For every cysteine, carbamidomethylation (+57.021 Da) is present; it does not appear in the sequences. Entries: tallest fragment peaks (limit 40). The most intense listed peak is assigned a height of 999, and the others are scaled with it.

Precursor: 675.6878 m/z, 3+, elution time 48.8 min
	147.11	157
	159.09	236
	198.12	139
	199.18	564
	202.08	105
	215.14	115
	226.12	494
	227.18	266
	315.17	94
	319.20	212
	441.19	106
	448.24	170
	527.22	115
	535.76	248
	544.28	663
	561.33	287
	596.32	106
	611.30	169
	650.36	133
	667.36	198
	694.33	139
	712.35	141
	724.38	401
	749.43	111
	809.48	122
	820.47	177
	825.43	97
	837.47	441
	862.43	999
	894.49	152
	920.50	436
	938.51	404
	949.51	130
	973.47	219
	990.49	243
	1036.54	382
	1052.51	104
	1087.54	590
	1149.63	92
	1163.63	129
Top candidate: LLMTHAGITPQWDLETAK
How sure: near certain, 99%
Not ruled out: n/a
Elemental formula: C91H145N23O27S
Calculated mass: 2024.0401 Da
Precursor mass error: +0.7 ppm
Matched intensity: 80%
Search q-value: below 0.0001
Protein match: Bis(5'-nucleosyl)-tetraphosphatase, symmetrical (apaH, Q7N8V9)
Protein positions: 116-133
Protein's organism: Photorhabdus laumondii
Interpreted peaks:
147.11: y1
159.09: W immonium
198.12: internal PQ-CO
199.18: a2
215.14: internal IT
226.12: internal PQ
227.18: b2
319.20: y3
441.19: internal MTHA
448.24: y4
527.22: internal PQWD
535.76: y9-NH3^2
544.28: y9^2
561.33: y5
596.32: b5
667.36: b6
724.38: b7
809.48: a8
837.47: b8
862.43: y7
920.50: b9-H2O
938.51: b9
973.47: y8-NH3
990.49: y8
1087.54: y9
1163.63: b11
Probable second peptide in the scan: NSLSEAVQFSLR, 2+, precursor 675.85. Ions: b2 202.08, b3 315.17, y5 650.36, y6 749.43, y7 820.47, y8 949.51, y9 1036.54, y10 1149.63

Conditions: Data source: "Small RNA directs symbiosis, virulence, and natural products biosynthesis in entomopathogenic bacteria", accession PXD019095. Source species: Photorhabdus laumondii. The protease used was trypsin. Note that the instrument was Q Exactive.